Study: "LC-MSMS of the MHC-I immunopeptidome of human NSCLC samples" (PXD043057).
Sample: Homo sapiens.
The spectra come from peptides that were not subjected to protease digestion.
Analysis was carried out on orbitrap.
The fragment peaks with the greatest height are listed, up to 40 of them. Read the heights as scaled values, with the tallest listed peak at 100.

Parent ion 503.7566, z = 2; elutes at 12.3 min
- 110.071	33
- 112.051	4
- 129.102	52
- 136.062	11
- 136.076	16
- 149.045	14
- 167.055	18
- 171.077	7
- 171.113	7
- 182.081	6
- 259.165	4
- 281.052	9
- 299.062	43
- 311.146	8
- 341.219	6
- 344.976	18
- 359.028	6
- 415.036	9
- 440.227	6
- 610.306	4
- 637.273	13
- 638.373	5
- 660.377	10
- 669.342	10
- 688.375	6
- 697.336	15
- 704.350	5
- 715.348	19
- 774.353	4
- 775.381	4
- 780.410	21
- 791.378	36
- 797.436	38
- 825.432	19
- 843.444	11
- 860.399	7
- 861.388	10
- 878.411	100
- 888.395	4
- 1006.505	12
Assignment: KSSGRTAHY (confidence 0.99)
PTMs: none
Formula: C42H67N15O14
Calculated monoisotopic mass: 1005.4992 Da
Matched intensity: 48%
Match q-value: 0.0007
Source protein: F-actin-capping protein subunit beta (CAPZB, P47756)
Taxon: Homo sapiens
Measured neutral mass: 1005.499 Da
Fragment assignments: y1 = 182.08 | y6 = 704.35 | y7 = 791.38 | y8 = 878.41 | b7 = 688.38 | b8 = 825.43 | y7-NH3 = 774.35 | y8-H2O = 860.40 | y8-NH3 = 861.39 | a7 = 660.38 | a8 = 797.44 | precursor = 1006.51 | immonium H = 110.07 | immonium Y = 136.08